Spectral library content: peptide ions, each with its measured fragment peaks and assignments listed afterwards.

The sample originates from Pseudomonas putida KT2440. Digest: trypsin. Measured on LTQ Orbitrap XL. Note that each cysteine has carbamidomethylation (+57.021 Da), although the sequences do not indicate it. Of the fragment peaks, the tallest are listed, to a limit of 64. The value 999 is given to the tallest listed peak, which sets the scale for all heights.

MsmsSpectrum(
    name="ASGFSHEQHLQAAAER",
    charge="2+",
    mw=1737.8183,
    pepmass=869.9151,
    peakList=[(1363.068, 43), (1289.649, 46, "y11"), (1152.577, 579, "y10"), (1151.580, 459), (1023.526, 597, "y9"), (895.472, 595, "y8"), (861.399, 868, "precursor-NH3(2+)"), (860.906, 653, "precursor-H2O(2+)"), (844.352, 141, "b8"), (790.874, 45, "y14(2+)"), (758.425, 42, "y7"), (716.300, 146, "b7"), (688.836, 142, "y12(2+)"), (645.808, 41), (645.319, 948, "y6"), (587.347, 999), (587.265, 159, "b6"), (517.267, 136, "y5"), (446.238, 87, "y4"), (175.119, 364, "y1")]
)
Match confidence: 0.99

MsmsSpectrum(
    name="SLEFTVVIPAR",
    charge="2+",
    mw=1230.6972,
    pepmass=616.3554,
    peakList=[(1031.580, 198, "y9"), (902.545, 431, "y8"), (755.475, 551, "y7"), (699.387, 114), (654.428, 441, "y6"), (555.359, 743, "y5"), (456.292, 308, "y4"), (343.208, 434, "y3"), (330.164, 286, "b3"), (326.180, 72, "y3-NH3"), (306.161, 64), (249.122, 62, "int FT"), (211.144, 29, "int IP"), (201.123, 763, "b2"), (175.119, 114, "y1"), (175.087, 211), (173.128, 999, "a2"), (129.102, 102), (120.081, 406, "imm F"), (86.097, 193, "imm L/I")]
)
Match confidence: 0.99

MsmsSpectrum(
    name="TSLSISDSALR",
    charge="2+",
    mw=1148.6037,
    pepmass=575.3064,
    peakList=[(961.536, 102, "y9"), (850.369, 349), (848.448, 512, "y8"), (837.496, 53), (761.415, 203, "y7"), (738.423, 24), (721.327, 103), (648.330, 477, "y6"), (644.341, 51), (590.288, 24), (545.279, 65), (446.273, 57, "y4"), (371.192, 126, "b4-H2O"), (300.171, 102), (284.159, 142, "b3-H2O"), (272.175, 139), (201.124, 161, "int SL"), (189.087, 170, "b2"), (187.086, 77), (175.119, 97, "y1"), (173.129, 91, "int SL-CO"), (161.092, 123, "a2"), (141.102, 257), (86.097, 999, "imm L/I")]
)
Match confidence: 0.99

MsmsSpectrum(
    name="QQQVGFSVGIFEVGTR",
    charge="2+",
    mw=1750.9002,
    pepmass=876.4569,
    peakList=[(1495.780, 177, "y14"), (1367.737, 301, "y13"), (1268.664, 999, "y12"), (1211.653, 92, "y11"), (1064.575, 426, "y10"), (977.533, 100, "y9"), (878.473, 480, "y8"), (867.448, 585, "precursor-H2O(2+)"), (708.368, 158, "y6"), (524.247, 169, "b5-NH3"), (467.226, 155, "b4-NH3"), (466.244, 43, "b4-H2O"), (385.180, 97, "b3"), (368.156, 701, "b3-NH3"), (333.187, 91, "y3"), (257.124, 246, "b2"), (240.097, 357, "b2-NH3"), (239.114, 235, "b2-H2O")]
)
Match confidence: 0.99